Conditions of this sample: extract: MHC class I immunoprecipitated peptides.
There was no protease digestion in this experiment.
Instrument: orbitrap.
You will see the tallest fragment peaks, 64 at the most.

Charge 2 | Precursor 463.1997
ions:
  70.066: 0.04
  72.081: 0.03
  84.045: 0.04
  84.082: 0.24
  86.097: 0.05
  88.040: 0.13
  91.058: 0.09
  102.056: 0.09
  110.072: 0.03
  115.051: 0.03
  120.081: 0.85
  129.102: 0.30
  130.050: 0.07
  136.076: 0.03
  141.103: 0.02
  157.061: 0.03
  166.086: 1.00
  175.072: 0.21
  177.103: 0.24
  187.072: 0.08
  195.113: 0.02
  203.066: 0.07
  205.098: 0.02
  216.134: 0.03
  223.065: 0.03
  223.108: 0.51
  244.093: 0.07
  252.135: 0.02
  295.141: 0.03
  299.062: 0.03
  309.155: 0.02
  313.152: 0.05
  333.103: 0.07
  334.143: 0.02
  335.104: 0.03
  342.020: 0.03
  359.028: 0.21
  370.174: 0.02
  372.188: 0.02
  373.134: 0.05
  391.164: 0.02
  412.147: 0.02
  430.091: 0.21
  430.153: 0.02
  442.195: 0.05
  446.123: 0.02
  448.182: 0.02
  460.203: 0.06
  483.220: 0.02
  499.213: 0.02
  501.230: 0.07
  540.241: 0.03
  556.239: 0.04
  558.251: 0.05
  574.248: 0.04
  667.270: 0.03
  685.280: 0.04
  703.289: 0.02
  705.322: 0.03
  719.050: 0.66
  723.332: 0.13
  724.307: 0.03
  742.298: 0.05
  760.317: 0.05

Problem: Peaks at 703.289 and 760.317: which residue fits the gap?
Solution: Delta = 57.028; match: glycine (G) (residue mass 57.021).

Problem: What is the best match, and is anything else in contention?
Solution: DSKEGGEGF, near certain

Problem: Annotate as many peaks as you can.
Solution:
* 166.086 = y(1)
* 120.081 = Imm-F
* 223.108 = y(2)
* 84.082 = Imm-K-NH3
* 175.072 = a(2)
* 723.332 = y(7)
* 88.040 = a(1)
* 102.056 = Imm-E
* 187.072 = EG internal
* 203.066 = b(2)
* 244.093 = EGG internal
* 460.203 = b(4)
* 742.298 = b(8)-H2O
* 442.195 = b(4)-H2O
* 760.317 = b(8)
* 373.134 = EGGE internal
* 313.152 = b(3)-H2O
* 84.045 = Imm-E-H2O
* 556.239 = b(6)-H2O
* 685.280 = b(7)-H2O
* 574.248 = b(6)
* 115.051 = GG internal
* 705.322 = y(7)-H2O
* 216.134 = SK internal
* 703.289 = b(7)
* 372.188 = KEGG internal
* 205.098 = y(2)-H2O
* 499.213 = b(5)-H2O
* 334.143 = y(3)-H2O
* 448.182 = y(5)-H2O
* 391.164 = y(4)-H2O

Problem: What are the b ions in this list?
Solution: b2, b4, b6, b7 and b8.

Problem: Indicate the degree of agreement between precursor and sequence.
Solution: m/z (calc) = 463.1985; error = +2.5 ppm.

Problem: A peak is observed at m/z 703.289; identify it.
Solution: mz=703.289; ion=b(7); description=the first 7 residues (DSKEGGE), charge 1+

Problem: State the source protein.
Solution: Biorientation of chromosomes in cell division protein 1-like 1 (BOD1L1, Q8NFC6), residues 1342 to 1350.